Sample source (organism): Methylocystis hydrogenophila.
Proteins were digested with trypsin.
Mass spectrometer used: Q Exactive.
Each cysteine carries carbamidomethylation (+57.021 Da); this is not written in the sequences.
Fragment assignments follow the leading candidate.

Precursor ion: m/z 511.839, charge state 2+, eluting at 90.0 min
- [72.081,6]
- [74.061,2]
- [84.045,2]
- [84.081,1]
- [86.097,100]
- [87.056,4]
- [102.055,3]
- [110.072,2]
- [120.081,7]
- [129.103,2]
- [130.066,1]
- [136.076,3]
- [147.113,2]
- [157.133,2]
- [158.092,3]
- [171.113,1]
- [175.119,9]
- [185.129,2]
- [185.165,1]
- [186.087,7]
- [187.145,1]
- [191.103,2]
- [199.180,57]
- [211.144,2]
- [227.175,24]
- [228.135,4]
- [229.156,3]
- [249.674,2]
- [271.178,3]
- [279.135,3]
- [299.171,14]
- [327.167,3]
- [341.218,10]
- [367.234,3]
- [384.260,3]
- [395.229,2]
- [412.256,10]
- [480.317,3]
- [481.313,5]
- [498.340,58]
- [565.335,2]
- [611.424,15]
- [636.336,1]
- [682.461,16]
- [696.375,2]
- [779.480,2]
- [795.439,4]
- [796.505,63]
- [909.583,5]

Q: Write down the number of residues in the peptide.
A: 9 amino acid residues.

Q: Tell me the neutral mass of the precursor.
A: Neutral mass = 2 × (m/z − 1.00728) = 1021.663 Da.

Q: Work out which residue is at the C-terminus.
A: The residue is arginine (R).

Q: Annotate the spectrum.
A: 175.119 = y1 +R | 498.340 = y4 +PLL | 249.674 = y4++ | 611.424 = y5 +I | 682.461 = y6 +A | 796.505 = y7 +N | 909.583 = y8 +L | 227.175 = b2 +LL | 341.218 = b3 +N | 412.256 = b4 +A | 158.092 = y1-NH3 | 271.178 = y2-NH3 | 384.260 = y3-NH3 | 481.313 = y4-NH3 | 779.480 = y7-NH3 | 395.229 = b4-NH3 | 199.180 = a2 | 157.133 = internal-AI-CO | 185.129 = internal-AI | 186.087 = internal-NA | 211.144 = internal-IP | 228.135 = internal-LN | 299.171 = internal-LNA | 86.097 = immonium L/I | 87.056 = immonium N

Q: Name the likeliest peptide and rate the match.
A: LLNAIPLLR, 0.99